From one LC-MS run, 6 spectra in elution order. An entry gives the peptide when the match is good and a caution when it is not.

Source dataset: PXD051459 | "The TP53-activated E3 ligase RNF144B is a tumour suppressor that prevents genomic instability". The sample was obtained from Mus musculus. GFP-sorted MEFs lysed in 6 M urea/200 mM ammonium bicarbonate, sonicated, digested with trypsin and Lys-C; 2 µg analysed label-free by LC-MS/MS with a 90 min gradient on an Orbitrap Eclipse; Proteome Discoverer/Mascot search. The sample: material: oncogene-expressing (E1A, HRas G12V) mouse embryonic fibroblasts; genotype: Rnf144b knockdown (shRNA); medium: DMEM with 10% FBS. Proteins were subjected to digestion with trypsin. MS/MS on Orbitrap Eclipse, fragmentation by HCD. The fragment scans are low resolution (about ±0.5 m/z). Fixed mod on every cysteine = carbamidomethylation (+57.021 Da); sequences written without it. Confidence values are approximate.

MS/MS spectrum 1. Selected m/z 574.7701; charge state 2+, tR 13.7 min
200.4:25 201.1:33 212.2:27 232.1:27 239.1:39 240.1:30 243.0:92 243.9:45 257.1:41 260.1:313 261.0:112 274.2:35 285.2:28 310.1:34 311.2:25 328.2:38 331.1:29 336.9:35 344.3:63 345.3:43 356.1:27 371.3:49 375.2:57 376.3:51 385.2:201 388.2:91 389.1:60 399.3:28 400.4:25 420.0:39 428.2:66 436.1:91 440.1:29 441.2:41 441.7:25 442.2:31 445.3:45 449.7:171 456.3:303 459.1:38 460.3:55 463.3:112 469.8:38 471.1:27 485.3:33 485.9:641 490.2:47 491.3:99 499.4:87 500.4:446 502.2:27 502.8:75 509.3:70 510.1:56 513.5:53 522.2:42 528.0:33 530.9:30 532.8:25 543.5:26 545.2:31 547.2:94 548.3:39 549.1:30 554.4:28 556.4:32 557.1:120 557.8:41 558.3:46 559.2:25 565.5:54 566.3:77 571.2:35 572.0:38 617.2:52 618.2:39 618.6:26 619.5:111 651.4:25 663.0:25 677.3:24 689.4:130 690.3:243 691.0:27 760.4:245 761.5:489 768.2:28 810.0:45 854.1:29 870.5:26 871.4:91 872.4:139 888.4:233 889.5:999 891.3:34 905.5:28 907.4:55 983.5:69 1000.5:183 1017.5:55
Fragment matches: y2 = 274.2; y3 = 375.2; y4 = 490.2; y5 = 619.5; y6 = 690.3; y7 = 761.5; y8 = 889.5; y9 = 1017.5; b2 = 260.1; b3 = 388.2; b4 = 459.1; y8-18 = 871.4; y8-17 = 872.4; y9-17 = 1000.5; y9-18^2+ = 500.4; b2-17 = 243.0; b4-18 = 441.2; a2 = 232.1
Ranking:
* MQQAAQ[Deamidated]DTVR (likely, 70%)
* MQQ[Deamidated]AAQDTVR (long shot, 20%)

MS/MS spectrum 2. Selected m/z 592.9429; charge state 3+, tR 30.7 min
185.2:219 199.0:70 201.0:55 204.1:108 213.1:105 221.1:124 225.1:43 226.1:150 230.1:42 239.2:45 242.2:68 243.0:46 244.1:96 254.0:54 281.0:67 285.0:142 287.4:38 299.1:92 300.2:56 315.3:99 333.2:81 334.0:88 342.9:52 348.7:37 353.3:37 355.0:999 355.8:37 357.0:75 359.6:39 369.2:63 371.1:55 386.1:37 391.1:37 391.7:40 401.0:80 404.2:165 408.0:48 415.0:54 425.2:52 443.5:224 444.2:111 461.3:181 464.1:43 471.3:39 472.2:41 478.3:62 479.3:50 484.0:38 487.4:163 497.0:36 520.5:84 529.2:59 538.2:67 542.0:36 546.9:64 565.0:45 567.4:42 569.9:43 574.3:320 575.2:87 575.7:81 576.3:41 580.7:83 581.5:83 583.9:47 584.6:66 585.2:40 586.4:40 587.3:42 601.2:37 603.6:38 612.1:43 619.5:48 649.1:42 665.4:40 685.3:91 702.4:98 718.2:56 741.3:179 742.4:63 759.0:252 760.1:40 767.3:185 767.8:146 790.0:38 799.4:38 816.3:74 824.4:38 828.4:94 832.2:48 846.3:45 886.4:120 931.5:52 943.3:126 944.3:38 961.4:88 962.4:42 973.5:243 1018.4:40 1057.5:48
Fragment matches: y2 = 204.1; y3 = 333.2; y4 = 461.3; y5 = 574.3; y6 = 702.4; y8 = 931.5; y9 = 1018.4; y13^2+ = 767.3; y14^2+ = 824.4; b2 = 244.1; b7 = 846.3; b8 = 961.4; y4-17 = 444.2; b2-18 = 226.1; b6-18 = 741.3; b9-18 = 1057.5; y5 isotope = 575.2; b6-18 isotope = 742.4; b8 isotope = 962.4
Ranking:
* ENPRN[Deamidated]FSDNQLQEGK (likely, 80%)
* ENPR[Deamidated]NFSDNQLQEGK (long shot, 5%)
* EN[Deamidated]PRNFSDNQLQEGK (long shot, 5%)

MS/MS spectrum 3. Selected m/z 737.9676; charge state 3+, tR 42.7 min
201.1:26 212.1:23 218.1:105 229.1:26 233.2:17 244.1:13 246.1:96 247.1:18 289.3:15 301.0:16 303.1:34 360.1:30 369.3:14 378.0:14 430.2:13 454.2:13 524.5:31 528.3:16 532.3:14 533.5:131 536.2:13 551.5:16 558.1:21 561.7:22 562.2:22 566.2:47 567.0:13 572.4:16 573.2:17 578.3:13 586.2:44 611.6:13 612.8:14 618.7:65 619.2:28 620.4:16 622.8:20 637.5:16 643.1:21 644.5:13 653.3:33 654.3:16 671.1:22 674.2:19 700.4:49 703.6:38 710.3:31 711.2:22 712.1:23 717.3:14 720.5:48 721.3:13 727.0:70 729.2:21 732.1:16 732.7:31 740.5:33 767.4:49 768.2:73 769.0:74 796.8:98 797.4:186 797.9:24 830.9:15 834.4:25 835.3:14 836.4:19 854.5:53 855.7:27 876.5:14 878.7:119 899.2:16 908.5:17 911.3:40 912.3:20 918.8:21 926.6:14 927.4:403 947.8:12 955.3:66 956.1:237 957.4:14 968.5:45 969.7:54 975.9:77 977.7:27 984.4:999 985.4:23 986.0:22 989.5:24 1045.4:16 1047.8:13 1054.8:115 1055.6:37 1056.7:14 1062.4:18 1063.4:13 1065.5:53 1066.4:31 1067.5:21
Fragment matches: y8 = 989.5; y17^2+ = 984.4; b14^2+ = 797.4
Ranking:
* DEGSDIDDEDMEELLNDTR with an M+1 precursor (very likely, 95%)
Calculated mass: 2209.8805 Da

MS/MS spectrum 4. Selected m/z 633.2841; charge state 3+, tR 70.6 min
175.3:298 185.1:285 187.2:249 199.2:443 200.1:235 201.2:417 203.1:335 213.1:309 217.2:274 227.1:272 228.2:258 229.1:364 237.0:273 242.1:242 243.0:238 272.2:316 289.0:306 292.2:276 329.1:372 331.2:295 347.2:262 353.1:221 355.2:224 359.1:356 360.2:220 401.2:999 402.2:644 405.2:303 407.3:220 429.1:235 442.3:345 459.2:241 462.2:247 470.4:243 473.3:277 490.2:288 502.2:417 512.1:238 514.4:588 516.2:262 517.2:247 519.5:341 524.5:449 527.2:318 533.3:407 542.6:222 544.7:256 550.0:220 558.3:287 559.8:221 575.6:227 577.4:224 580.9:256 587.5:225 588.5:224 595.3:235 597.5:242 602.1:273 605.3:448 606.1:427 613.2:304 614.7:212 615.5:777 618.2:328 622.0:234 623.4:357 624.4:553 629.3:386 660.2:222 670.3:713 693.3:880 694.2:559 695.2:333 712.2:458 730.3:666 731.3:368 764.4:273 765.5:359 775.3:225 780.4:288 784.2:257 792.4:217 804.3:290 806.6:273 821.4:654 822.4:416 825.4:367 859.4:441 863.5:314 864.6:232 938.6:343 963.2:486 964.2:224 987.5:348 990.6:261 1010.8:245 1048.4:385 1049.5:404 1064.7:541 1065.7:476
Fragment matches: y1 = 175.3; y2 = 289.0; y4 = 533.3; y5 = 693.3; y5^2+ = 347.2; y6 = 821.4; y9 = 1048.4; y10^2+ = 605.3; b2 = 203.1; b4 = 359.1; b5 = 490.2; b10 = 963.2; b2-18 = 185.1; b3-18 = 242.1; y6 isotope = 822.4; b10 isotope = 964.2
Ranking:
* MAGVMAQCGGLQCMLNR with an M+1 precursor (near certain, 99%)
Calculated mass: 1895.8297 Da

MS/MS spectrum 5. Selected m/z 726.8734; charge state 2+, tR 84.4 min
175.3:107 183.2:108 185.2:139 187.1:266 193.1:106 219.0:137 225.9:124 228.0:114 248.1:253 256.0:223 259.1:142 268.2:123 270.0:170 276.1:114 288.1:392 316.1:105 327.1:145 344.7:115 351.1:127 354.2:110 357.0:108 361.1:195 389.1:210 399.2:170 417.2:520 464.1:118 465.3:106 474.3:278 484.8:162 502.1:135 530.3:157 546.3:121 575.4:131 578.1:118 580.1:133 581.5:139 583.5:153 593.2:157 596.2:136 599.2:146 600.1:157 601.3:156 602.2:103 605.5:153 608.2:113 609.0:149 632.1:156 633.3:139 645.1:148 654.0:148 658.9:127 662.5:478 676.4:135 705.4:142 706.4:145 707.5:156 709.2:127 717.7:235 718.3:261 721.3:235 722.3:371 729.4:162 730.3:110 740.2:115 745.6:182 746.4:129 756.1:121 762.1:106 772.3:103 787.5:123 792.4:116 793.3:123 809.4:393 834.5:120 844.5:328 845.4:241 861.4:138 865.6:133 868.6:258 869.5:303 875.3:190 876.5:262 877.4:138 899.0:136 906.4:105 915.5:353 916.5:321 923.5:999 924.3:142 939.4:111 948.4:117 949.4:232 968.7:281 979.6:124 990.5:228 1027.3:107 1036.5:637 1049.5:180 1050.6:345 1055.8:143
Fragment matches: y2 = 248.1; y4 = 474.3; y6 = 662.5; y7 = 809.4; y8 = 923.5; y9 = 1036.5; b3 = 288.1; b4 = 417.2; b5 = 530.3; y7-17 = 792.4; y8-17 = 906.4; b3-18 = 270.0; b4-18 = 399.2; a4 = 389.1
Ranking:
* TGEEINFGMLITK (near certain, 99%)
Calculated mass: 1451.7330 Da

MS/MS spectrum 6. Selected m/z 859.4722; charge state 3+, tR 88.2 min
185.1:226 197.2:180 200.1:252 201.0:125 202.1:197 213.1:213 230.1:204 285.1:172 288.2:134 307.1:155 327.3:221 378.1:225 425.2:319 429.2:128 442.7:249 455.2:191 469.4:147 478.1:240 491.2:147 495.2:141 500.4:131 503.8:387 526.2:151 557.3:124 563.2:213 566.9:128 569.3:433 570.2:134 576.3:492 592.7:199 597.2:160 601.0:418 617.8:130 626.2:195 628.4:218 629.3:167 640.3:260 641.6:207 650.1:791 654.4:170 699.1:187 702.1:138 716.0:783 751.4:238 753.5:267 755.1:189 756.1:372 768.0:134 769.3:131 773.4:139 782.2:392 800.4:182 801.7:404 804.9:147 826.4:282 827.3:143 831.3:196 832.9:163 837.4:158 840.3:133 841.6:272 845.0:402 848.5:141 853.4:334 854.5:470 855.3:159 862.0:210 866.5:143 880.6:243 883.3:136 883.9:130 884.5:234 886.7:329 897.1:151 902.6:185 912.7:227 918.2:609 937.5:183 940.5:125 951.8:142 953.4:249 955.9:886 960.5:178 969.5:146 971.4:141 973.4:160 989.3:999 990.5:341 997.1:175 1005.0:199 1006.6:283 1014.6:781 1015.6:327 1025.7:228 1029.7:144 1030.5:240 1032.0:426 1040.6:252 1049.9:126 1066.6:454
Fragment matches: y2 = 288.2; y5 = 569.3; y6 = 640.3; y7 = 753.5; y8 = 854.5; y9 = 1014.6; y10^2+ = 576.3; y11^2+ = 650.1; y13^2+ = 756.1; b2 = 185.1; b6 = 628.4; b8 = 840.3; b9 = 953.4; b10 = 1066.6; b14^2+ = 782.2; b15^2+ = 862.0; b16^2+ = 912.7; b22^3+ = 801.7; y5 isotope = 570.2; y8 isotope = 855.3; y9 isotope = 1015.6
Ranking:
* ALISSRPDLLPDFHCTLAPALIR (near certain, 99%)
Calculated mass: 2575.3945 Da
Termini: one end was not made by the enzyme